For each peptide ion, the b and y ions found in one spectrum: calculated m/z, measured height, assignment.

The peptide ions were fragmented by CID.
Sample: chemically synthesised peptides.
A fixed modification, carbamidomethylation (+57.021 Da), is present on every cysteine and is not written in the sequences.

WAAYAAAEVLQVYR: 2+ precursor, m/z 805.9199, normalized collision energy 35
258.124 4 b2
329.161 11 b3
338.182 28 y2
437.251 36 y3
492.224 11 b4
560.311 1 y10^2
563.261 14 b5
565.309 100 y4
634.298 26 b6
677.362 7 y12^2
678.393 54 y5
705.336 26 b7
777.462 34 y6
834.378 14 b8
906.504 44 y7
933.446 38 b9
977.541 56 y8
1046.531 61 b10
1048.579 50 y9
1119.616 41 y10
1174.589 28 b11
1273.658 35 b12
1282.679 19 y11
1353.716 13 y12
1436.721 24 b13

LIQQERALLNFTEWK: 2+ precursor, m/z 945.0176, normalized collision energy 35
333.192 36 y2
355.234 2 b3
462.235 6 y3
469.243 1 y7^2
476.782 2 b8^2
483.293 2 b4
533.324 2 b9^2
561.303 1 y9^2
563.282 17 y4
590.346 4 b10^2
612.335 2 b5
639.354 3 y10^2
663.880 8 b11^2
703.875 1 y11^2
710.351 23 y5
714.404 4 b12^2
767.904 3 y12^2
768.436 18 b6
778.925 5 b13^2
824.394 41 y6
831.934 22 y13^2
839.473 21 b7
888.476 8 y14^2
937.478 21 y7
952.557 30 b8
1050.562 9 y8
1065.641 73 b9
1121.599 10 y9
1179.684 41 b10
1277.700 14 y10
1326.753 32 b11
1406.743 4 y11
1427.801 22 b12
1534.801 4 y12
1556.843 100 b13
1662.860 2 y13
1742.922 12 b14
1775.944 1 y14

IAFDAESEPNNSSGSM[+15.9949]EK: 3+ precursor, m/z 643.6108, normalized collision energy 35
185.128 7 b2
212.099 3 y3^2
276.155 2 y2
284.126 3 y5^2
332.197 6 b3
371.158 4 y7^2
423.191 5 y3
428.179 6 y8^2
447.224 11 b4
485.201 2 y9^2
510.223 6 y4
518.261 15 b5
533.727 66 y10^2
567.244 20 y5
598.248 13 y11^2
647.304 6 b6
654.276 31 y6
706.286 14 y13^2
734.336 11 b7
741.308 29 y7
741.804 29 y14^2
799.318 15 y15^2
855.351 32 y8
863.378 91 b8
872.852 100 y16^2
908.371 14 y17^2
960.431 1 b9
969.394 2 y9
1066.447 5 y10
1074.474 9 b10
1188.517 17 b11
1195.490 1 y11
1275.549 1 b12
1282.522 1 y12

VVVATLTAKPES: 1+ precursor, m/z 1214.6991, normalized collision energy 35
369.250 12 b4
460.240 34 y4
470.297 14 b5
531.277 19 y5
583.381 38 b6
632.325 25 y6
684.429 36 b7
745.409 11 y7
755.466 69 b8
846.457 16 y8
883.561 23 b9
917.494 12 y9
980.614 25 b10
1016.562 14 y10
1109.656 100 b11
1115.631 1 y11

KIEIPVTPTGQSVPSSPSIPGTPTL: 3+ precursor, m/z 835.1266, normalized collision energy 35
242.186 1 b2
242.660 1 b4^2
330.202 9 y3
371.229 3 b3
391.245 1 b7^2
431.250 1 y4
439.771 1 b8^2
484.313 9 b4
488.271 1 y5
490.295 1 b9^2
518.805 2 b10^2
581.366 1 b5
585.324 55 y6
626.351 3 b12^2
675.885 31 b13^2
680.434 16 b6
698.408 4 y7
724.411 4 b14^2
767.927 7 b15^2
781.482 10 b7
785.440 12 y8
811.443 14 b16^2
859.970 2 b17^2
878.535 1 b8
882.493 5 y9
903.486 6 b18^2
960.028 100 b19^2
969.525 3 y10
979.582 2 b9
1008.554 2 b20^2
1036.604 3 b10
1056.557 3 y11
1087.589 35 b22^2
1136.115 15 b23^2
1153.610 23 y12
1164.662 1 b11
1186.639 9 b24^2
1251.694 1 b12
1252.678 1 y13
1339.710 1 y14
1350.763 4 b13
1447.816 1 b14
1524.790 1 y16
1534.848 1 b15
1621.880 1 b16

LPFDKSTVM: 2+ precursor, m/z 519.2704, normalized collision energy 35
150.058 2 y1
211.144 5 b2
249.127 2 y2
283.154 1 y5^2
301.171 1 b5^2
344.687 1 b6^2
350.174 1 y3
358.213 2 b3
395.211 1 b7^2
414.202 5 y7^2
437.206 1 y4
444.745 9 b8^2
462.728 100 y8^2
473.239 3 b4
565.301 2 y5
601.334 2 b5
680.328 7 y6
688.366 1 b6
789.414 3 b7
827.397 21 y7
888.483 15 b8
924.450 6 y8

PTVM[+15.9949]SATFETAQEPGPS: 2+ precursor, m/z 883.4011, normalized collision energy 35
260.124 2 y3
298.176 1 b3
357.177 51 y4
445.212 3 b4
486.219 8 y5
532.244 2 b5
603.281 10 b6
614.278 10 y6
685.315 16 y7
704.328 8 b7
786.363 34 y8
851.397 39 b8
915.405 20 y9
980.439 30 b9
1062.474 16 y10
1081.487 19 b10
1152.524 15 b11
1163.521 11 y11
1234.559 2 y12
1280.583 27 b12
1321.591 3 y13
1409.625 100 b13
1468.626 1 y14
1563.700 3 b15
1567.694 1 y15

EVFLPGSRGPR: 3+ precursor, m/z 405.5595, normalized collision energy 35
165.100 1 y3^2
175.119 1 y1
229.118 1 b2
243.151 1 y4^2
272.172 1 y2
286.667 1 y5^2
315.178 1 y6^2
329.193 1 y3
363.704 100 y7^2
376.187 1 b3
420.246 6 y8^2
472.253 8 b9^2
485.294 1 y4
489.271 1 b4
493.780 8 y9^2
520.780 1 b10^2
543.314 1 y10^2
572.326 1 y5
586.324 1 b5
629.348 1 y6
643.345 1 b6
726.401 1 y7
839.485 1 y8
1040.552 1 b10

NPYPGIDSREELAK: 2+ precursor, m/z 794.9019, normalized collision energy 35
331.234 5 y3
375.166 19 b3
460.277 4 y4
472.219 1 b4
474.243 1 y8^2
529.241 2 b5
530.785 2 y9^2
559.296 14 y10^2
565.267 2 b10^2
589.319 4 y5
607.822 57 y11^2
642.325 2 b6
686.331 5 b12^2
689.354 81 y12^2
721.849 10 b13^2
737.880 35 y13^2
745.420 6 y6
757.352 16 b7
832.452 22 y7
844.384 1 b8
947.479 9 y8
1000.485 1 b9
1060.563 3 y9
1117.585 8 y10
1129.527 3 b10
1214.638 100 y11
1258.570 4 b11
1371.654 6 b12
1377.701 5 y12
1442.691 5 b13

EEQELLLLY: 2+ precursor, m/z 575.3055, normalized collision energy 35
182.081 17 y1
259.092 1 b2
295.165 13 y2
408.249 56 y3
516.194 10 b4
521.333 16 y4
629.278 11 b5
634.417 1 y5
742.362 100 b6
763.460 1 y6
855.446 32 b7
891.519 1 y7
968.530 61 b8